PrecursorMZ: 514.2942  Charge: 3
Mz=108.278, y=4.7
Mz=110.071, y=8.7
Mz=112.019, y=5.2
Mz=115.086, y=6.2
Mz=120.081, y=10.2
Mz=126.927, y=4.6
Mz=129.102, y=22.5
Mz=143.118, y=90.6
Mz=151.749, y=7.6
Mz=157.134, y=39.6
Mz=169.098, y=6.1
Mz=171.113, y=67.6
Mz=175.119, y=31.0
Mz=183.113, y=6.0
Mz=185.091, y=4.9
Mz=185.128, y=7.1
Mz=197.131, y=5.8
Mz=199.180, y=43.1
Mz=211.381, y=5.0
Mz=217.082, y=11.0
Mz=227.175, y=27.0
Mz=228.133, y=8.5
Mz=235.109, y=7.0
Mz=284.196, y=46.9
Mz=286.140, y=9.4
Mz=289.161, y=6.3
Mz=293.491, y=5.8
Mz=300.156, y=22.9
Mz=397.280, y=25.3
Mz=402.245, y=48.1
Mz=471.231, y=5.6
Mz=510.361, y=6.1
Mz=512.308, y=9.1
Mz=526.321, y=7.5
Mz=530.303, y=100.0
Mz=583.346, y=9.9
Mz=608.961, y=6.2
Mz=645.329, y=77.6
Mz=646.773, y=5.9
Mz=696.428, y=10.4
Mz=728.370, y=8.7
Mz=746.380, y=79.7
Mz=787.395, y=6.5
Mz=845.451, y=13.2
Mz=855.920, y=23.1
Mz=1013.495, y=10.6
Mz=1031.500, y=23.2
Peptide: AVLLLGEVTN(+0.98)GALNR - very high, 99%
Chemical formula: C67H117N19O22 | Precursor error: -0.8 ppm | Intensity explained: 79% | Backbone bonds with an ion: 11 of 14 | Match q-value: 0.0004 | Species: Paracoccus denitrificans | Observed mass: 1539.861 Da | Order taken from the database: A1-V2, G6-E7, G11-A12
Peak annotations: 175.119 y1, 289.161 y2, 402.245 y3, 530.303 y5, 645.329 y6, 746.380 y7, 845.451 y8, 171.113 b2, 284.196 b3, 397.280 b4, 510.361 b5, 696.428 b7, 728.370 y7-H2O, 1013.495 y10-H2O, 143.118 a2, 157.134 int. AL-CO, 185.128 int. AL, 199.180 int. LL-CO, 217.082 int. TN(+0.98), 227.175 int. LL, 228.133 int. LN, 286.140 int. GEV, 300.156 int. LGE

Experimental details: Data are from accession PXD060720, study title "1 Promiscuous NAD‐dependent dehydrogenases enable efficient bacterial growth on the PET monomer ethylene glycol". The sample was obtained from Paracoccus denitrificans SD1. Protein cleavage by trypsin. Tandem mass spectra were obtained on Orbitrap Exploris 480 by means of HCD fragmentation.